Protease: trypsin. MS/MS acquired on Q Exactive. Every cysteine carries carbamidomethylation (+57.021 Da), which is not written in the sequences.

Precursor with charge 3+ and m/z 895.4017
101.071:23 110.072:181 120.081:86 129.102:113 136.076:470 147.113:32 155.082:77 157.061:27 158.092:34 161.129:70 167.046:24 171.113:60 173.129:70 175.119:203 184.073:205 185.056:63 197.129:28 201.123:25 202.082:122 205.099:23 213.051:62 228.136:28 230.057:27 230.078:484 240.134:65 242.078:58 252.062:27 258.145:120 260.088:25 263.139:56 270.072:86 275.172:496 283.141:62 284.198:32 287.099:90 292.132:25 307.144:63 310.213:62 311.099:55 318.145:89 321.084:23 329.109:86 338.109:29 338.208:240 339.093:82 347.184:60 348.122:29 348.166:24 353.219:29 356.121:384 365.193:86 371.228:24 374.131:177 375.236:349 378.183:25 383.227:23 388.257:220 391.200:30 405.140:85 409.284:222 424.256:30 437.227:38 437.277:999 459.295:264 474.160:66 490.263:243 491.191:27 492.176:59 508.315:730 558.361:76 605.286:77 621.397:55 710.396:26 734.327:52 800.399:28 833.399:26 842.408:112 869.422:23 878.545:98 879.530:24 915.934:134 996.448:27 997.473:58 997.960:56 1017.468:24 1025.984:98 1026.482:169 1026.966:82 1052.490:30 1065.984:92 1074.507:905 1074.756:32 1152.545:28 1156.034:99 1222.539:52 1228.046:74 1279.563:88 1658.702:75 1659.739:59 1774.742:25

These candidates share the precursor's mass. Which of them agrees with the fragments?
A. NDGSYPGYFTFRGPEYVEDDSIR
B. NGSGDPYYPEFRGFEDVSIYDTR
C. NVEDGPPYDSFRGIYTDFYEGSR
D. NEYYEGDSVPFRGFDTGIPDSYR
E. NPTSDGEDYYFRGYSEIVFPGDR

A, i.e. NDGSYPGYFTFRGPEYVEDDSIR. Counting the matched b and y ions gives 19 for A, 5 for B, 1 for C, 1 for D and 1 for E.

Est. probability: 0.99
Matched peaks: 175.119 y1, 375.236 y3, 490.263 y4, 605.286 y5, 734.327 y6, 833.399 y7, 996.448 y8, 1222.539 y10, 1279.563 y11, 842.408 y14²⁺, 915.934 y15²⁺, 997.473 y16²⁺, 1025.984 y17²⁺, 1074.507 y18²⁺, 1156.034 y19²⁺, 1228.046 y21²⁺, 230.078 b2, 287.099 b3, 374.131 b4, 158.092 y1-NH3, 1017.468 y17-NH3²⁺, 1065.984 y18-NH3²⁺, 213.051 b2-NH3, 270.072 b3-NH3, 356.121 b4-H2O, 202.082 a2, 155.082 int PG, 173.129 int SI-CO, 201.123 int SI, 242.078 int DGS-H2O, 260.088 int DGS, 263.139 int YV, 318.145 int YPG, 120.081 imm(F), 136.076 imm(Y), 1026.482 y17²⁺+i